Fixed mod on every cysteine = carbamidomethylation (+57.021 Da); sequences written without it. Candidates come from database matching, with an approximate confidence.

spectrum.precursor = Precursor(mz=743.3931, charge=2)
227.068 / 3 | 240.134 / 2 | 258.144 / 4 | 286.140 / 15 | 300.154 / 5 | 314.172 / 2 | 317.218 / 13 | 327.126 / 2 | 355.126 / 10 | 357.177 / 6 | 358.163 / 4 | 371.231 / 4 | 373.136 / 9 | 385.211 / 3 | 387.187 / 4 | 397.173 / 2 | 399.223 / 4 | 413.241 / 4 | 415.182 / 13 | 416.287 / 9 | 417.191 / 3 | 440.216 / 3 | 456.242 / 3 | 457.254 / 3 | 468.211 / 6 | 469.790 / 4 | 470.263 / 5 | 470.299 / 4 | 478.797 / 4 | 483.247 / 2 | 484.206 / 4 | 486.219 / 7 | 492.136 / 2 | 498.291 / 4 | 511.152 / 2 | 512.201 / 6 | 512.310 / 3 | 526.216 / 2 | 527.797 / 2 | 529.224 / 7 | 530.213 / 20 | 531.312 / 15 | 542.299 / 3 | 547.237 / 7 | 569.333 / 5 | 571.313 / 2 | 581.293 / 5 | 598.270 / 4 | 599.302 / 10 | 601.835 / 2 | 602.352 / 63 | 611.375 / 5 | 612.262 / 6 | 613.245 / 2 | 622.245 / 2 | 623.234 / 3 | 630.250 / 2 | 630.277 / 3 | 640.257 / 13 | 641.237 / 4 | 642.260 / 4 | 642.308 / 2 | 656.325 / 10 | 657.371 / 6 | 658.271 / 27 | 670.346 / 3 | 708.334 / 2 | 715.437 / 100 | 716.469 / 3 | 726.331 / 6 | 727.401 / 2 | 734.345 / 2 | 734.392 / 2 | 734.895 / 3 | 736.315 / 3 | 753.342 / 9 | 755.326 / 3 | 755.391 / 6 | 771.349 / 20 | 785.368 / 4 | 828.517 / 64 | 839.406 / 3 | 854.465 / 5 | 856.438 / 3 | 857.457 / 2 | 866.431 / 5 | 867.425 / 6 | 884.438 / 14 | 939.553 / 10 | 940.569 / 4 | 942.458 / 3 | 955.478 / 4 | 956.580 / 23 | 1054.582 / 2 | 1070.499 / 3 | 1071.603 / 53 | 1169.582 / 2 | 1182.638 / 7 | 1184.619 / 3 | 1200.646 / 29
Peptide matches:
1) DGLEDQLLADVVAK (prob. 99%)
Formula: C64H108N16O24
Calculated monoisotopic mass: 1484.7722 Da
Share of listed intensity explained: 77%
Bonds covered: 10 of 13
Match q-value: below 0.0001
Matched peaks: 317.218 is y3 +VAK, 416.287 is y4 +V, 531.312 is y5 +D, 602.352 is y6 +A, 715.437 is y7 +L, 828.517 is y8 +L, 956.580 is y9 +Q, 478.797 is y9 2+, 1071.603 is y10 +D, 1200.646 is y11 +E, 657.371 is y12 2+ +L, 286.140 is b3 +DGL, 415.182 is b4 +E, 530.213 is b5 +D, 658.271 is b6 +Q, 771.349 is b7 +L, 884.438 is b8 +L, 955.478 is b9 +A, 1070.499 is b10 +D, 1169.582 is b11 +V, 939.553 is y9-NH3, 469.790 is y9-H2O 2+, 1054.582 is y10-NH3, 527.797 is y10-NH3 2+, 1182.638 is y11-H2O, 397.173 is b4-H2O, 512.201 is b5-H2O, 640.257 is b6-H2O, 641.237 is b6-NH3, 753.342 is b7-H2O, 866.431 is b8-H2O, 258.144 is a3, 387.187 is a4, 630.277 is a6, 856.438 is a8, 734.392 is precursor-H2O 2+, 300.154 is int. GLE, 314.172 is int. DVV, 355.126 is int. EDQ-H2O, 357.177 is int. DQL, 358.163 is int. LED, 373.136 is int. EDQ, 385.211 is int. ADVV, 399.223 is int. LADV, 413.241 is int. LLAD, 470.263 is int. DQLL, 486.219 is int. LEDQ, 734.895 is precursor-H2O 2+ isotope

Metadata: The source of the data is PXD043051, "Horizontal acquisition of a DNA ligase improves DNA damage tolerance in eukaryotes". Biological source: Adineta vaga. Soluble protein extraction by Dounce lysis, dialysis, FASP tryptic digestion, nanoUHPLC (C18 25 cm) on timsTOF Pro (Bruker) nanoLC-MS/MS. Conditions of this sample: material: whole animal soluble protein extract. Proteolysis: trypsin. Instrument for these spectra: timsTOF Pro.